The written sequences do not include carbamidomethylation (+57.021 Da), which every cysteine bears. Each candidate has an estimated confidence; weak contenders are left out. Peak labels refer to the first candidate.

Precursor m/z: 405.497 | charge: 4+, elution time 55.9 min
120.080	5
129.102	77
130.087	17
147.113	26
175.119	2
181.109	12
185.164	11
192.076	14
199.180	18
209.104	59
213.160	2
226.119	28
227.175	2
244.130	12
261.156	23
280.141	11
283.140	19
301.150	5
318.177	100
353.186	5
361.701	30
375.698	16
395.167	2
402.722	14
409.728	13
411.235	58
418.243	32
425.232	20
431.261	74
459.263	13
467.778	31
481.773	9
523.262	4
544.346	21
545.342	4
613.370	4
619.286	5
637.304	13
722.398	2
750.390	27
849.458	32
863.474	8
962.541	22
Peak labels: 318.177 y3, 129.102 y1-H2O, 431.261 y4, 209.104 b2, 849.458 b8, 750.390 b7, 147.113 y1, 261.156 y2, 962.541 b9, 544.346 y5, 425.232 b8++, 199.180 internal II-CO, 130.087 y1-NH3, 375.698 b7++, 637.304 b6, 181.109 a2, 244.130 y2-NH3, 185.164 internal IV-CO, 280.141 b3, 481.773 b9++, 301.150 y3-NH3, 523.262 b5, 395.167 b4, 227.175 internal II, 213.160 internal IV, 722.398 a7
Best hit: AHADKNIVIILIGNK [0.99]
Elemental formula: C73H127N21O20
Monoisotopic mass: 1617.9566 Da
Cleavages seen: 13 of 14
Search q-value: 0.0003
Order not shown by the fragments: A1-H2

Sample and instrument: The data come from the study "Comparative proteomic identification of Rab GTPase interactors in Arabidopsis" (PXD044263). Origin (species): Arabidopsis thaliana. For digestion, trypsin was used. Spectrometer: Q Exactive.